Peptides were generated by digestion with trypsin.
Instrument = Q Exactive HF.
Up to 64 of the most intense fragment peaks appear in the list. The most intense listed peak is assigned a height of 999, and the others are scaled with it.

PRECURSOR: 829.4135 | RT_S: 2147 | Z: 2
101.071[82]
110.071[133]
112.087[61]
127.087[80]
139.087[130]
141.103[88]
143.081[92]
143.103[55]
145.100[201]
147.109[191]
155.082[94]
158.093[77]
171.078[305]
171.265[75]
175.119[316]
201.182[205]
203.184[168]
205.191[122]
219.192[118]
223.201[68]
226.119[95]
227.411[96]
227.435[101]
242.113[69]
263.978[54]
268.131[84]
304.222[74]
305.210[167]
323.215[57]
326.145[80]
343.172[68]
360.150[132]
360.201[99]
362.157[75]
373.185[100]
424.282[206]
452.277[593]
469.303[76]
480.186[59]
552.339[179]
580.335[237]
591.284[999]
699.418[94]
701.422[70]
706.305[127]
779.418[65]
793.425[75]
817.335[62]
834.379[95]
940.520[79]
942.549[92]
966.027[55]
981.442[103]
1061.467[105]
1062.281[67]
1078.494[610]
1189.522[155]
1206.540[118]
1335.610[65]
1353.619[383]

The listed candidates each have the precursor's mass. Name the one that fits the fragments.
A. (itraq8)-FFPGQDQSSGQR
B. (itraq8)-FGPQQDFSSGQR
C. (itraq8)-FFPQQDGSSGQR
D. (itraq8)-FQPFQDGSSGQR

(itraq8)-FQPFQDGSSGQR, option D. b and y ions matched to peaks: 4 for A, 4 for B, 7 for C and 10 for D.

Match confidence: 99%
Ions assigned: 101.071 (imm(Q)); 112.087 (imm(R-NH3)); 158.093 (y1-NH3+); 175.119 (y1+); 226.119 (internal-QP); 305.210 (tag ion); 343.172 (y3-NH3+); 360.150 (internal-SSGQ); 360.201 (y3+); 373.185 (internal-QPF); 424.282 (a1+); 452.277 (b1+); 552.339 (a2+); 580.335 (b2+); 591.284 (y6+); 706.305 (y7+); 817.335 (y8-NH3+); 834.379 (y8+); 981.442 (y9+); 1061.467 (y10-NH3+); 1078.494 (y10+); 1189.522 (y11-NH3+); 1206.540 (y11+)